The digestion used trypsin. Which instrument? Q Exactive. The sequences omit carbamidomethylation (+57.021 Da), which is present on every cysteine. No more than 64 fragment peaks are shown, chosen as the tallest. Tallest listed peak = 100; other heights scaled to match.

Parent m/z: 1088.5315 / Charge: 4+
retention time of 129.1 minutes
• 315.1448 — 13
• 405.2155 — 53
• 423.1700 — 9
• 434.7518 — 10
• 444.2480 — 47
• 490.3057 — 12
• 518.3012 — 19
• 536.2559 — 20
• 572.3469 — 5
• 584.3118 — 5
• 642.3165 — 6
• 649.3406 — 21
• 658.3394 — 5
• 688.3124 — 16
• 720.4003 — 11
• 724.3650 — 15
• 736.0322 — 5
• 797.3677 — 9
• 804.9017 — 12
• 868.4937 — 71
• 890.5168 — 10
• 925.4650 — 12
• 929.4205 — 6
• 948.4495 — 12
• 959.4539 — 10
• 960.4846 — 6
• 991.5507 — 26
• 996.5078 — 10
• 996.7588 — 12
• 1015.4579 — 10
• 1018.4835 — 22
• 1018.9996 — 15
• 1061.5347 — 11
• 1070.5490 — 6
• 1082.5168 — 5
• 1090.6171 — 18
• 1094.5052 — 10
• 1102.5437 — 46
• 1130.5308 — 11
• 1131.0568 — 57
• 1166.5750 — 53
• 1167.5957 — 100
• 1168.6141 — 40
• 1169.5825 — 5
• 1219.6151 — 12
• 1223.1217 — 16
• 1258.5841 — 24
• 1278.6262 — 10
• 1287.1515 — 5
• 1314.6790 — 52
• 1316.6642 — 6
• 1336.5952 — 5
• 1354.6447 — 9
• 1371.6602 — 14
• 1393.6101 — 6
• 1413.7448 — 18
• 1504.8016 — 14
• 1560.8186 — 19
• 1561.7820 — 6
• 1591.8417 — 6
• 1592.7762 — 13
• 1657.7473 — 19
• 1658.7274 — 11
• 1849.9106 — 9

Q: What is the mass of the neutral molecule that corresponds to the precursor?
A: Neutral mass: 4350.097 Da; formula: (m/z − 1.00728) × 4.

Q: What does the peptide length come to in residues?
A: 40 residues.

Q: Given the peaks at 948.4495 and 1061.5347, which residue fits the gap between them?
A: It works out to 113.0852, which fits leucine or isoleucine (L/I) (residue mass 113.0841).

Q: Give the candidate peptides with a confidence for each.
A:
1. YQLIMPDSIASPEFWQIAGPAGEGTMFVFPSDPQAKPEAK (prob. 99%)

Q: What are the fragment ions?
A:
- y4+, 444.2480
- y5+, 572.3469
- y8+, 868.4937
- y8++, 434.7518
- y10+, 1070.5490
- y11+, 1167.5957
- y11++, 584.3118
- y12+, 1314.6790
- y13+, 1413.7448
- y14+, 1560.8186
- y17+, 1849.9106
- y17++, 925.4650
- y21++, 1102.5437
- y22++, 1131.0568
- y23++, 1166.5750
- y24++, 1223.1217
- y25++, 1287.1515
- y36+++, 1278.6262
- b3+, 405.2155
- b4+, 518.3012
- b5+, 649.3406
- b8+, 948.4495
- b9+, 1061.5347
- b11+, 1219.6151
- b12+, 1316.6642
- b14+, 1592.7762
- y26-NH3++, 1371.6602
- a4+, 490.3057
- WQ internal, 315.1448
- PEFWQ internal, 688.3124

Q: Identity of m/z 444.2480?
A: Identity of m/z 444.2480: y4+ - the last 4 residues (PEAK), charge 1+.